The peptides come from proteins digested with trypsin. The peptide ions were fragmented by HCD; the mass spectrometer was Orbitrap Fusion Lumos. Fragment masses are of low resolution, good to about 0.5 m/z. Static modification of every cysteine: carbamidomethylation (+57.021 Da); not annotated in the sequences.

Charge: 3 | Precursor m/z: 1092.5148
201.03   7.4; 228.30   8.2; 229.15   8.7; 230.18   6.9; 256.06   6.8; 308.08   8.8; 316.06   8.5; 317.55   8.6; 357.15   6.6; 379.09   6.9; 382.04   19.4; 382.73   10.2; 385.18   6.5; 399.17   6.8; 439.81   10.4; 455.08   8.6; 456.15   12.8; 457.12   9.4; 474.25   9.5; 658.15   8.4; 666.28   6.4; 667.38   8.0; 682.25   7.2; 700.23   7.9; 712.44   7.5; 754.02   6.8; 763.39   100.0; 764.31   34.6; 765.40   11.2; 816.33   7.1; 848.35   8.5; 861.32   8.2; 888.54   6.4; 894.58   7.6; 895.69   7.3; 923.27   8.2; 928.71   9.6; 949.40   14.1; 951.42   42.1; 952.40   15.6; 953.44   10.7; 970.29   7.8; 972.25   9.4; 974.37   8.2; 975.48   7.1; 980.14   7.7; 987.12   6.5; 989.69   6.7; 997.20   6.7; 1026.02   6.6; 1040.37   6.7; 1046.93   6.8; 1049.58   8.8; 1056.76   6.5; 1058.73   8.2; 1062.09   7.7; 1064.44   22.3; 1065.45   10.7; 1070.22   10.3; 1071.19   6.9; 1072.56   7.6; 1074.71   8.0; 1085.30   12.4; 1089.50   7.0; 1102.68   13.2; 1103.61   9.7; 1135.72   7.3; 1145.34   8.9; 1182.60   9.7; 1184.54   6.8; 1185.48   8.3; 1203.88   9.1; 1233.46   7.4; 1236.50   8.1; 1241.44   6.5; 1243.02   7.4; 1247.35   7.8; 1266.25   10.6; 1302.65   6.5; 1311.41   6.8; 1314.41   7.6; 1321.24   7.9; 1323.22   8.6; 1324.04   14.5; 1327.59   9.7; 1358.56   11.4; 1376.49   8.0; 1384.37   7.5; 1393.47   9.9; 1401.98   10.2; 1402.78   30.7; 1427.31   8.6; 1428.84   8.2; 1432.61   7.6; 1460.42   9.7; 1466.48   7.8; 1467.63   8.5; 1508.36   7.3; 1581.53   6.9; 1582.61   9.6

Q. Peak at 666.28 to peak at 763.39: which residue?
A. A gap of 97.11 fits proline (P), residue mass 97.05.

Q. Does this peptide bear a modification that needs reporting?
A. No.

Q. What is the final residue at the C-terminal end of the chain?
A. Arginine, R.

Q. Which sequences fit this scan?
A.
1. EDPMSAYFLQFDHLDSEWLGMPPLPSPR	near certain

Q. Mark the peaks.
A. 316.06: b6²⁺; 455.08: b4-H2O; 456.15: y4; 666.28: y6; 763.39: y7; 764.31: y7 13C; 848.35: y15²⁺ or b14²⁺; 923.27: b8-H2O; 949.40: b16²⁺; 951.42: y9; 952.40: y9 13C; 974.37: y17²⁺; 1049.58: y27³⁺; 1064.44: y10; 1065.45: y10 13C; 1102.68: y19-H2O²⁺; 1182.60: b20-H2O²⁺ or b10; 1311.41: b11-H2O; 1323.22: y22²⁺; 1358.56: y23²⁺; 1467.63: y25²⁺; 1581.53: b13

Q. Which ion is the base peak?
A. m/z 763.39: y7, the last 7 residues (PPLPSPR), charge 1+.

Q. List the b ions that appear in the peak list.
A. b6, b13 and b16.

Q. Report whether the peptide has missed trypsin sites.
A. Missed cleavages: none.

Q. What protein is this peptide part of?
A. Kelch-like protein 40 (KLHL40, Q2TBA0), residues 375 to 402.